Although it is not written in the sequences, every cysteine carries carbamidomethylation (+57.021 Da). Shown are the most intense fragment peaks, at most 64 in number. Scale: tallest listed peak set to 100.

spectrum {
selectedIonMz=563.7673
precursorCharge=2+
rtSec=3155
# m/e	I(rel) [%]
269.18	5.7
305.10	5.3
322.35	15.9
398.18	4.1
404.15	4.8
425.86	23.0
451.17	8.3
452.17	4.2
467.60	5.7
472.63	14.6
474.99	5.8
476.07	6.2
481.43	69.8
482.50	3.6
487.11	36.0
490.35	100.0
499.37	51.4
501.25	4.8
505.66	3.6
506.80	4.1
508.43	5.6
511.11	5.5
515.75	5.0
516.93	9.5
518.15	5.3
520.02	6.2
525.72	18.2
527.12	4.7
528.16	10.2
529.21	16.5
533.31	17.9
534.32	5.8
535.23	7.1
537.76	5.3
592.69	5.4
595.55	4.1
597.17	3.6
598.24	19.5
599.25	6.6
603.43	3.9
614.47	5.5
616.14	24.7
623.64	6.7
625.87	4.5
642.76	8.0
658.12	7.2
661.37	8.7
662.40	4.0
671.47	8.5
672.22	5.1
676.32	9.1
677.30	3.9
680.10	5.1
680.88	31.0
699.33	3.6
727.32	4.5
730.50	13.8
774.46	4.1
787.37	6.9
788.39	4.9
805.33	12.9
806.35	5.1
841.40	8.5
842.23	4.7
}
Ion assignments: y_2 +RF 322.35 | y_3 +E 451.17 | y_4 +F 598.24 | y_5 +E 727.32 | y_6 +N 841.40 | y_7(2+) +R 499.37 | b_4 529.21 | b_5 +F 676.32 | b_6 +E 805.33 | b_7(2+) +R 481.43 | y_2-NH3 305.10 | y_7-H2O(2+) 490.35 | b_2-NH3 269.18 | b_6-H2O 787.37 | a_4 501.25 | y_4 iso1 599.25 | b_5 iso1 677.30 | b_6 iso1 806.35 | y_6 iso1 842.23
Putative peptide: ERNEFERF, probability 99%
Modifications: none
Formula: C49H71N15O16
Calculated monoisotopic mass: 1125.5203 Da
Share of listed intensity explained: 48%
Cleavages seen: 7 of 7
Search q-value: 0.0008
Protein match: Phosphomannomutase (pmm1, Q9UTJ2)
Species: Schizosaccharomyces pombe
Neutral mass: 1125.520 Da
Peptide ends: one end was not made by the enzyme

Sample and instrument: Origin (species): Schizosaccharomyces pombe OY26. Conditions of this sample: strain: oy26; material: whole cell lysate; extract: in-gel digest with AspN. The digest was prepared with Asp-N. The peptide ions were fragmented by CID; the mass spectrometer was LTQ Orbitrap Elite. MS2 resolution: low (0.5 m/z tolerance).